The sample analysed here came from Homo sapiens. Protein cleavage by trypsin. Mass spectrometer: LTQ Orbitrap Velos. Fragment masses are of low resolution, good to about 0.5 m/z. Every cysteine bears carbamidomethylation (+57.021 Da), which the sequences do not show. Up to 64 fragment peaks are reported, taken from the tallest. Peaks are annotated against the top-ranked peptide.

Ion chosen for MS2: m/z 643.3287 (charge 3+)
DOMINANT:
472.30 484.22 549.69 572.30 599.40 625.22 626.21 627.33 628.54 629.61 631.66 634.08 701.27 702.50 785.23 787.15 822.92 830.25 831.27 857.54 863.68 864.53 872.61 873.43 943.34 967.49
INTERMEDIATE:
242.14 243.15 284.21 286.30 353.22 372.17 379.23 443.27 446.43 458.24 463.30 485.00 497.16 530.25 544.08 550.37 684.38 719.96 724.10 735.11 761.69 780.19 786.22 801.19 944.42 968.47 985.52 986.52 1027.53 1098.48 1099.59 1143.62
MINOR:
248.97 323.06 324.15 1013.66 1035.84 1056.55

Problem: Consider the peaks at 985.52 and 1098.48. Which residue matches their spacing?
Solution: A gap of 112.96 fits leucine or isoleucine (L/I), residue mass 113.08.

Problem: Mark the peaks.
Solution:
242.14 → y2 +SK[Label:13C(6)15N(2)]
458.24 → y4 +SE
701.27 → y6 +EN
830.25 → y7 +E
943.34 → y8 +I
472.30 → y8²⁺
1056.55 → y9 +I
1143.62 → y10 +S
628.54 → y11²⁺ +I
822.92 → y14²⁺ +DCI
872.61 → y15²⁺ +V
284.21 → b3 +AIV
785.23 → b7
985.52 → b9 +SI
1098.48 → b10 +I
549.69 → b10²⁺
353.22 → y3-H2O
463.30 → y8-H2O²⁺
967.49 → b9-H2O
484.22 → b9-H2O²⁺
572.30 → y5 or y10²⁺
831.27 → y7 M+1
944.42 → y8 M+1
968.47 → b9-H2O M+1
986.52 → b9 M+1
1099.59 → b10 M+1

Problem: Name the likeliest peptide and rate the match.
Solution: AIVDCIISIIEENSESK[Label:13C(6)15N(2)] 0.99

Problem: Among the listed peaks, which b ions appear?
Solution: b3, b7, b9 and b10.

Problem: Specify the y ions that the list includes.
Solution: y2, y4, y6, y7, y8, y9, y10, y11, y14 and y15.

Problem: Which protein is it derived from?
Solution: Coatomer subunit gamma-1 (COPG1, Q9Y678), residues 416 to 432.

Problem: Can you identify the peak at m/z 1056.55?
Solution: m/z 1056.55 = y9; the last 9 residues (IIEENSESK), charge 1+.